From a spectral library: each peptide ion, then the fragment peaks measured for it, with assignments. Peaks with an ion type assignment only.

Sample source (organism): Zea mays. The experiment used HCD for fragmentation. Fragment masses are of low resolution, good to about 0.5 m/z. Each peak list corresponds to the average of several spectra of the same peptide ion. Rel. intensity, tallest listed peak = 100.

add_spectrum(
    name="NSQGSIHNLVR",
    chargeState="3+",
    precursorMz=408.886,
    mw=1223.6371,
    mz_values=np.array([175.16, 257.23, 274.23, 319.82, 387.35, 448.38, 501.41, 638.46, 639.41, 895.65]),
    intensity_values=np.array([76, 31, 23, 65, 30, 22, 100, 75, 21, 18]),
    assignment=["y1", "y2-NH3", "y2", "y5++", "y3", "y8++", "y4", "y5", "y5 isotope", "y8"]
)
Assignment confidence: confident, 99%